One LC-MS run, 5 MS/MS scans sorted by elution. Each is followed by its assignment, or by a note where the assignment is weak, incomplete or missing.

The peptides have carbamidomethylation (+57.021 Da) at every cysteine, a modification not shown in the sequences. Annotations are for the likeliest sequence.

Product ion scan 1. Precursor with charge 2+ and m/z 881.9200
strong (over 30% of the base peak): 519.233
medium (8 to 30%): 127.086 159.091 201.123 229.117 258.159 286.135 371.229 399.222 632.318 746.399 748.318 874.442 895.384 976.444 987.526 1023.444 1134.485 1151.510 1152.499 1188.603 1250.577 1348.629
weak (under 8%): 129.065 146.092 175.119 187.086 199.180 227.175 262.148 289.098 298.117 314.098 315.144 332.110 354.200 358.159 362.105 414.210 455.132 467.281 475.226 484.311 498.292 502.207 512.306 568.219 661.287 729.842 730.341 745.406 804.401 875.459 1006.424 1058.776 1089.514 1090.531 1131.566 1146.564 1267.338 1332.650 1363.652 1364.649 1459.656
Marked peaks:
175.119 y1 +R
262.148 y2 +S
519.233 y4 +PC
632.318 y5 +I
745.406 y6 +I
874.442 y7 +E
987.526 y8 +L
1131.566 y10 +GS
1188.603 y11 +G
1348.629 y12 +C
414.210 b3 +VWQ
502.207 y4-NH3
1459.656 y13-NH3
729.842 y13-H2O^2
730.341 y13-NH3^2
258.159 a2
199.180 int. II-CO
201.123 int. SL
227.175 int. II
289.098 int. QC
315.144 int. WQ
159.091 Imm-W
Best candidate: VWQCGGSLEIIPCSR picked at isotope +1
Match confidence: fairly confident
Share of listed intensity explained: 47% | Neutral mass: 1761.825 Da (M+1 peak)

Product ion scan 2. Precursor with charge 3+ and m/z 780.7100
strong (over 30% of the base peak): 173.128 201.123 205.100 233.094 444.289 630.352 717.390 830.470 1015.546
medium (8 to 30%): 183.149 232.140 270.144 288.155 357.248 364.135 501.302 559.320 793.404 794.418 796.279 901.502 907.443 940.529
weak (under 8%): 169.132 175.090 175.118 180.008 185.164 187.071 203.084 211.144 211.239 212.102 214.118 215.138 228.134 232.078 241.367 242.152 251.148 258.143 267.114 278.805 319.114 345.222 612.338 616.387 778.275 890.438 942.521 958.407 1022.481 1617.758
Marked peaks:
175.118 y1 +R
232.140 y2 +G
345.222 y3 +L
444.289 y4 +V
559.320 y5 +D
630.352 y6 +A
717.390 y7 +S
830.470 y8 +L
901.502 y9 +A
1015.546 y10 +N
233.094 b2 +TM
364.135 b3 +M
796.279 b8
612.338 y6-H2O
778.275 b8-H2O
205.100 a2
173.128 int. SI-CO
175.090 int. MA-CO
187.071 int. AD
201.123 int. SI
203.084 int. MA
214.118 int. VN
258.143 int. GSI
270.144 int. TSV-H2O
288.155 int. TSV
Best candidate: TMMACGGSIQTSVNALSADVLGR picked at isotope +1
Match confidence: fairly confident
Share of listed intensity explained: 75% | Neutral mass: 2339.108 Da (M+1 peak)

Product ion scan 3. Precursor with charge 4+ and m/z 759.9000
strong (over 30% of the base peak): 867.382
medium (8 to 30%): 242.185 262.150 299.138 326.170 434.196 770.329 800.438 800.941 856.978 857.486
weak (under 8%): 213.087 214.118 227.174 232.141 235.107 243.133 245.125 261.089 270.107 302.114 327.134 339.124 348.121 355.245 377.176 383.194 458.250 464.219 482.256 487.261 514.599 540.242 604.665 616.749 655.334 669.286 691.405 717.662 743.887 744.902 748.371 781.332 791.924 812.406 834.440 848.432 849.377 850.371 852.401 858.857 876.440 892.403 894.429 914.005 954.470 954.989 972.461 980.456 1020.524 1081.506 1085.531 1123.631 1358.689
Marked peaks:
262.150 y2 +SR
377.176 y3 +D
540.242 y4 +Y
669.286 y5 +E
770.329 y6 +T
867.382 y7 +P
434.196 y7^2
980.456 y8 +L
1081.506 y9 +T
242.185 b2 +LK
800.941 b15^2
857.486 b16^2 +I
914.005 b17^2 +L
245.125 y2-NH3
849.377 y7-H2O
850.371 y7-NH3
848.432 y14-NH3^2
791.924 b15-H2O^2
227.174 int. LI
243.133 int. LE
270.107 int. PGD
383.194 int. PGDL
482.256 int. PGDLV
Best candidate: LKPGDLVGVN[+0.9840]KDSYLILETLPTEYDSR
Match confidence: tentative
Other candidates: LKPGDLVGVNKDSYLILETLPTEYDSR picked at isotope +1, doubtful
Deamidation and a 13C precursor both add about 1 Da.
Neutral mass: 3035.571 Da

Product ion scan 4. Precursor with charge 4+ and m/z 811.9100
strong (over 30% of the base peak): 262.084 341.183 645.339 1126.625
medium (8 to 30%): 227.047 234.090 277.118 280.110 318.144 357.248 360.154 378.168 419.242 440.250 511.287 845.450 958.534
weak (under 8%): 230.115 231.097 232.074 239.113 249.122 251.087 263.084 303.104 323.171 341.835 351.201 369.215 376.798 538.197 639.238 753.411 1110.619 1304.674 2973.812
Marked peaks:
419.242 y3 +LMR
645.339 y5 +PE
323.171 y5^2
845.450 y7 +SI
958.534 y8 +L
1126.625 y10 +PA
262.084 b2 +TC
538.197 b4 +FE
639.238 b5 +T
234.090 a2
231.097 int. ET
239.113 int. TH
249.122 int. TF
277.118 int. FE
341.183 int. PDK
360.154 int. FPD
440.250 int. PDKV
511.287 int. PDKVA
Best candidate: TCFETFPDKVAIQLNDTHPALSIPELMR picked at isotope +1
Match confidence: fairly confident
Share of listed intensity explained: 74% | Neutral mass: 3243.611 Da (M+1 peak)

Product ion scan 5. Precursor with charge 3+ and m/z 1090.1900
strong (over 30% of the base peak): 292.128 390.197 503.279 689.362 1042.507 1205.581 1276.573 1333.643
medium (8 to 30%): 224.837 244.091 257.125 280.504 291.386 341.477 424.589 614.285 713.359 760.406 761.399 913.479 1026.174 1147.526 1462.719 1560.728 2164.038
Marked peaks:
390.197 y3 +NEK
503.279 y4 +I
689.362 y5 +W
760.406 y6 +A
1147.526 y9 +EEE
1276.573 y10 +E
1560.728 y13 +ANV
713.359 b6
913.479 b8 +SL
1042.507 b9 +E
1205.581 b10 +Y
1333.643 b11 +Q
244.091 int. NE
257.125 int. QQ
292.128 int. YQ
Best candidate: GQRLEESLEYQQFVANVEEEEAWINEK picked at isotope +1
Match confidence: fairly confident
Share of listed intensity explained: 83% | Neutral mass: 3267.548 Da (M+1 peak)

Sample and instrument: Sampled organism(s): Homo sapiens. Experimental condition: material: cultured cells; fraction: HILIC fraction 11. Enzyme: trypsin. The fragments were produced by HCD.